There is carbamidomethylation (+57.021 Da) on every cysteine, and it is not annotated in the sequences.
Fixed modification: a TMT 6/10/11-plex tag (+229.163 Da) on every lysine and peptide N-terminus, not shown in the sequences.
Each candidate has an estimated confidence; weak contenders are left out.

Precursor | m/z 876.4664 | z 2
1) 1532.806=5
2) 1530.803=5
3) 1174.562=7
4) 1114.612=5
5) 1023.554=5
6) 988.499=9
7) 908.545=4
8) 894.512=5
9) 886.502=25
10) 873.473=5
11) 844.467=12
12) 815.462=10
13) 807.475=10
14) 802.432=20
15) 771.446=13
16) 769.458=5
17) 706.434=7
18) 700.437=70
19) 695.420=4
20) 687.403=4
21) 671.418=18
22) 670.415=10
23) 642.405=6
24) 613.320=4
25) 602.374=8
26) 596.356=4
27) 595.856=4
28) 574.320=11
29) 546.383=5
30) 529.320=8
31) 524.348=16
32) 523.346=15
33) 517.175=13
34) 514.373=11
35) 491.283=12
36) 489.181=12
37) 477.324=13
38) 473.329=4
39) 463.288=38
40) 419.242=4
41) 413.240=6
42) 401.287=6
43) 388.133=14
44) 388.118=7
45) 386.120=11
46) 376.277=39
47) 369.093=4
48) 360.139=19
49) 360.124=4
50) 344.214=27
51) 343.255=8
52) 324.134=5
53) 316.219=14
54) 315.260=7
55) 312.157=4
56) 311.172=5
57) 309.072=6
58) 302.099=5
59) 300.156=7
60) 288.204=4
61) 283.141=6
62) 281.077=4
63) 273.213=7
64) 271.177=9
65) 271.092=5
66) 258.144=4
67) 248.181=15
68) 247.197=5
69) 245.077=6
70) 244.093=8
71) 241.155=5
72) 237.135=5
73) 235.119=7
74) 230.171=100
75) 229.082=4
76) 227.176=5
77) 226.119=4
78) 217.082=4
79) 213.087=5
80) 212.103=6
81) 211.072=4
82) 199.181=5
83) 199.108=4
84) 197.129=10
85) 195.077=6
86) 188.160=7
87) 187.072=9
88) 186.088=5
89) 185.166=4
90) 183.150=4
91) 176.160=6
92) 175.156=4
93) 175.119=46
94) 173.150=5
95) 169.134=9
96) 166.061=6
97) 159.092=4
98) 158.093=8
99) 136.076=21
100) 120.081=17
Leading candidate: NFM(ox)LDAN(deam)GELLIR (99%)
Calculated mass: 1750.9127 Da | Mass error: +3.2 ppm | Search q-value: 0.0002 | Source protein: Contactin-1 (Cntn1, P12960) | Location: 561-573 | Neutral mass: 1750.918 Da | Residues the ladder does not order: L4-D5, G8-E9
Fragment annotation: 120.081 [imm F], 158.093 [y1-NH3], 175.119 [y1], 230.171 [intact tag], 244.093 [internal AN(deam)G], 271.177 [y2-NH3], 288.204 [y2], 300.156 [internal LDA], 302.099 [internal DAN(deam)], 316.219 [a1], 344.214 [b1], 401.287 [y3], 413.240 [internal GELL], 463.288 [a2], 491.283 [b2], 514.373 [y4], 574.320 [b3-CH4SO], 687.403 [b4-CH4SO], 700.437 [y6], 802.432 [b5-CH4SO], 815.462 [y7], 844.467 [precursor-CH4SO++], 873.473 [b6-CH4SO], 886.502 [y8], 988.499 [b7-CH4SO], 1114.612 [y10], 1174.562 [b9-CH4SO]

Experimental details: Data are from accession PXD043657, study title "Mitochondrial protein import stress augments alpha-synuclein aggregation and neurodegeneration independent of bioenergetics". Sampled organism(s): Mus musculus. Experimental condition: material: spinal cord, Triton X-100 insoluble fraction; extract: 0.5% Triton X-100 insoluble fraction. The enzyme used for digestion was trypsin. MS used: Orbitrap Fusion Lumos.